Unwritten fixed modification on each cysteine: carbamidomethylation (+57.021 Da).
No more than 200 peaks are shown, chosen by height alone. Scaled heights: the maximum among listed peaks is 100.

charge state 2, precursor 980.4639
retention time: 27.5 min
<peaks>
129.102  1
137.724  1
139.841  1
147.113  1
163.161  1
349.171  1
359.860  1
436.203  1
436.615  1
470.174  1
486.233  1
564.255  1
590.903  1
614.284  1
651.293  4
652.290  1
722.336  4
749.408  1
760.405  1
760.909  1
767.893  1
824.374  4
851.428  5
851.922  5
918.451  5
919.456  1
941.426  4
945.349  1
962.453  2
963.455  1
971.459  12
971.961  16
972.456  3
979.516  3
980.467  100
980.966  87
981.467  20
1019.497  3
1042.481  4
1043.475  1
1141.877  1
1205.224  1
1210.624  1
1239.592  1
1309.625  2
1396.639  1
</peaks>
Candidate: EEARQPTETPVASQSSDK, very high, 99%
Elemental formula: C79H130N24O34
From protein: Cell division cycle-associated protein 3 (CDCA3, Q99618)
Taxon: Homo sapiens
Order not fixed by the main ion series: A3-R4, P6-E8, P10-V11, S16-D17
Annotation:
prec++	980.47
prec++ M+1	980.97
prec++ M+2	981.47
prec-H2O++ M+1	971.96
prec-H2O++	971.46
y16++	851.43
y9	918.45
b9	1042.48
y6	651.29
b8	941.43
y7	722.34
y10	1019.50
prec-H2O++ M+2	972.46
b12	1309.63
y4	436.20
b5	614.28
y9 M+1	919.46
b9 M+1	1043.48
y3	349.17
y5	564.26
b4	486.23
y1	147.11
y1-H2O	129.10

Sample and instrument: Biological source: Homo sapiens. enzyme=trypsin. Note that fragmentation was by HCD.